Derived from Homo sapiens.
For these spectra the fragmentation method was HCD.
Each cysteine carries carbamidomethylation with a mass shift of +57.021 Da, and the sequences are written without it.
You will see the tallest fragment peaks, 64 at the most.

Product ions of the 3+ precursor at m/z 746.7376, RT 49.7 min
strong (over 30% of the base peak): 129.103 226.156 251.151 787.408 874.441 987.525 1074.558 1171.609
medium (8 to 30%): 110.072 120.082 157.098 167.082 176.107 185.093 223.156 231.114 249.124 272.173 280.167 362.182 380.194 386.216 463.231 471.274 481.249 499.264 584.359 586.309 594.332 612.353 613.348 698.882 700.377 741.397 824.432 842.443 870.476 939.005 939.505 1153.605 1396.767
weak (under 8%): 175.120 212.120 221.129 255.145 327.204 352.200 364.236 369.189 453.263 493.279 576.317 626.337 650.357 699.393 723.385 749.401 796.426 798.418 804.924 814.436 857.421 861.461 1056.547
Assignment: FTLHLETPKPSISSSNLNPR
P(correct): 99%
Chemical formula: C99H160N28O31; Calculated mass: 2237.1804 Da; Explained intensity: 87%; Bond coverage: 17 of 19; Neutral mass: 2237.191 Da; Order not shown by the fragments: F1-T2, N16-L17
Assigned peaks: 110.072 immonium H, 120.082 immonium F, 157.098 internal PS-CO, 167.082 internal PS-H2O, 175.120 y1, 185.093 internal PS, 221.129 a2, 223.156 internal LH-CO, 226.156 internal PK, 231.114 b2-H2O, 249.124 b2, 251.151 internal LH, 255.145 y2-NH3, 272.173 y2, 327.204 internal TPK, 352.200 internal TLH, 362.182 internal HLE-H2O, 364.236 internal LHL, 369.189 y3-NH3, 380.194 internal HLE, 386.216 y3, 471.274 a4, 493.279 internal LHLE, 499.264 b4, 584.359 a5, 586.309 y11^2, 612.353 b5, 613.348 y5, 626.337 b11^2, 650.357 y12^2, 698.882 y13^2, 700.377 y6, 723.385 b6-H2O, 741.397 b6, 749.401 y14^2, 787.408 y7, 804.924 b15-NH3^2, 824.432 b7-H2O, 842.443 b7, 857.421 y8-NH3, 870.476 y16^2, 874.441 y8, 939.005 y17^2, 939.505 b8, 987.525 y9, 1056.547 y10-H2O, 1074.558 y10, 1153.605 y11-H2O, 1171.609 y11, 1396.767 y13